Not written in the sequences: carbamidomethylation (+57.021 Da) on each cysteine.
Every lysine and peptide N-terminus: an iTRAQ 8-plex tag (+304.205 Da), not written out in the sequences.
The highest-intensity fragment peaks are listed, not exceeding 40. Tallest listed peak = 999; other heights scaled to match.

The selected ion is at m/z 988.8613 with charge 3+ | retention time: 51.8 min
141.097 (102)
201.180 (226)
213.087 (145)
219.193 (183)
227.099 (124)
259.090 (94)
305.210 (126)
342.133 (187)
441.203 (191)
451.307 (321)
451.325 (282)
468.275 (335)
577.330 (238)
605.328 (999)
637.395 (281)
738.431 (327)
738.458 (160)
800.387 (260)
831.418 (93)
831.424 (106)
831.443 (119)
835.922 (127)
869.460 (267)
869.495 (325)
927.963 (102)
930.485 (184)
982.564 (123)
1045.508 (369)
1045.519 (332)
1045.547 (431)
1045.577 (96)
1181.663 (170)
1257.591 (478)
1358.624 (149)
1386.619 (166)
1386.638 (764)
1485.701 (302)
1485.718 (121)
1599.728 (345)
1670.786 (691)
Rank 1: YHPEVDPDEVNALAQLMTWK - near certain, 99%
Modifications: only the fixed ones | Chemical formula: C120[13C]14H206N32[15N]2O39S | Calculated mass: 2963.5313 Da | Precursor error: +10.4 ppm | Bond coverage: 17 of 19 | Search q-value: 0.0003 | Neutral mass: 2963.562 Da | Order not shown by the fragments: P3-E4, P7-D8
Fragment matches:
internal-DP	213.087
internal-PE	227.099
intact tag	305.210
y1+	451.325
b1+	468.275
a2+	577.330
b2+	605.328
y2+	637.395
y3+	738.458
b11++	800.387
b4+	831.424
y4+	869.495
b14++	927.963
b5+	930.485
y5+	982.564
b6+	1045.519
y7+	1181.663
b8+	1257.591
b9+	1386.638
b10+	1485.718
b11+	1599.728
b12+	1670.786

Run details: The biological material was derived from Arachis hypogaea. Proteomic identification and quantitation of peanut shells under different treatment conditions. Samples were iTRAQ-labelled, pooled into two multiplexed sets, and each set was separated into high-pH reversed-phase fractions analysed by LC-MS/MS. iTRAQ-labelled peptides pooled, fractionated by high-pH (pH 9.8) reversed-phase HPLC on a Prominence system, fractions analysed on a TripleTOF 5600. Sample details: run type: fraction series; material: shell; extract: high-pH reversed-phase peptide fraction; itraq channels: mixed treatment conditions. Peptides were produced with trypsin as the protease. The data come from TripleTOF 5600.